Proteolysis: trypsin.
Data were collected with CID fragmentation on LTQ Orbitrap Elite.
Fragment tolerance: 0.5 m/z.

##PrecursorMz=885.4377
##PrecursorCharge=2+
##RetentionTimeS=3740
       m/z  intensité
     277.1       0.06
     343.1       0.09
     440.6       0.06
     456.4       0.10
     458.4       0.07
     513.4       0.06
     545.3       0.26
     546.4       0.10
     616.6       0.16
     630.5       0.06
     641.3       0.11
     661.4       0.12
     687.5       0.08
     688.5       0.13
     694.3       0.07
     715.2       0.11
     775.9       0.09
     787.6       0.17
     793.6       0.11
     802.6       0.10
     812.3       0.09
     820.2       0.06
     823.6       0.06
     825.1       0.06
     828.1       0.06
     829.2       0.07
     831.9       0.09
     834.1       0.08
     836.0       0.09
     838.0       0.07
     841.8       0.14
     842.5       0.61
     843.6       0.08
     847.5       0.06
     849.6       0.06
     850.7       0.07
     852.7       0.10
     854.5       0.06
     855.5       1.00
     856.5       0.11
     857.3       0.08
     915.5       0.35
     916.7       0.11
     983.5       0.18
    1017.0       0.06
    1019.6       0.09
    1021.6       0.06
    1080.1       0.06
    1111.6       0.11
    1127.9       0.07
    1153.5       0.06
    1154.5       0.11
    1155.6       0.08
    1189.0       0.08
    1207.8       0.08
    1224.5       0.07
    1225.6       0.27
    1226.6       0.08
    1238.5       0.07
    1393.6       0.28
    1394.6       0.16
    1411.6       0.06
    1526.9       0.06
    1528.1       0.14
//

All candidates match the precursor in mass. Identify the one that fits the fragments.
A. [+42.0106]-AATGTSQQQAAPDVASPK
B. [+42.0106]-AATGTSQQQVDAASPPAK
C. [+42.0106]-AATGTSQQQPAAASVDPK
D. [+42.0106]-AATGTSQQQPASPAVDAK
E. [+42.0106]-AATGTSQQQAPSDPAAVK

C, sequence [+42.0106]-AATGTSQQQPAAASVDPK. Matched b and y ions per candidate: 11 for A, 9 for B, 16 for C, 9 for D and 9 for E.

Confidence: 99%
Peak assignments:
343.1 → b4
458.4 → y4
513.4 → b6-H2O
545.3 → y5
546.4 → y5 M+1
641.3 → b7-H2O
687.5 → y7
793.6 → y16++
829.2 → y17++
855.5 → y9
856.5 → y9 M+1
915.5 → b9
916.7 → b9 M+1
983.5 → y10
1111.6 → y11
1154.5 → b12
1155.6 → b12 M+1
1225.6 → b13
1226.6 → b13 M+1
1393.6 → b15-H2O
1411.6 → b15